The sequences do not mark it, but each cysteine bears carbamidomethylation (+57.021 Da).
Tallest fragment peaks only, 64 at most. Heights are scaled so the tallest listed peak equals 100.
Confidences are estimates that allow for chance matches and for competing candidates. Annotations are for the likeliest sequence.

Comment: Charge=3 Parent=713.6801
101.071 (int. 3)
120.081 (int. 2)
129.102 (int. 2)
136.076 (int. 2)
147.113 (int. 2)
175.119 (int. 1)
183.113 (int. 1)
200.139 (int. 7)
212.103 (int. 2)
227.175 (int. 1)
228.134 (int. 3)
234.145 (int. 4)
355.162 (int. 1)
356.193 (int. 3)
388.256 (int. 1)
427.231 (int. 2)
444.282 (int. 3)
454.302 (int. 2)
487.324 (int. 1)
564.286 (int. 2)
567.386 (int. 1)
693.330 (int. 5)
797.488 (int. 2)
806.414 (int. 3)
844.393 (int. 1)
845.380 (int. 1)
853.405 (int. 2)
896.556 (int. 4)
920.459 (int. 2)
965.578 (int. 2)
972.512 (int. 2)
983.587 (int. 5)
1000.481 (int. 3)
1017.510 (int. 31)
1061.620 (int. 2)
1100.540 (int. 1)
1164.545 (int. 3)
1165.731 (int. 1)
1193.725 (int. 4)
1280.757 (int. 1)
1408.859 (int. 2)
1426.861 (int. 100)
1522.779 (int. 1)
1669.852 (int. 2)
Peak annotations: y8 at 1017.51; a2 at 200.14; y5 at 693.33; b2 at 228.13; y6 at 806.41; y8-NH3 at 1000.48; b3 at 356.19; y9 at 1164.55; Q immonium at 101.07; Y immonium at 136.08; y7 at 920.46; b4 at 427.23; y4 at 564.29; F immonium at 120.08; y1 at 175.12; b8-NH3 at 845.38; b8-H2O at 844.39; y9-CH4SO at 1100.54
Best hit: NLQAYNGTLM[Oxidation]PNIEQNFR, 0.99
Mods: oxidation on M10 | Molecular formula: C92H143N27O30S | Precursor error: -1.4 ppm | Bond coverage: 10 of 17 | Order not fixed by the main ion series: N1-L2, Y5-L9, Q15-F17

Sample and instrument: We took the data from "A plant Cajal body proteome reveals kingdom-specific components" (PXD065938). Origin (species): Nicotiana benthamiana. Experimental condition: material: leaf nuclear fractions and isolated Cajal bodies; extract: fluorescence-activated sorted nuclei and particles, crosslink reversed; method: label-free, Orbitrap Exploris 480, top20 HCD; pooled peak list. The proteins had been digested by trypsin. Multiply charged fragments may be listed at their singly charged m/z, since the data were charge-deconvoluted.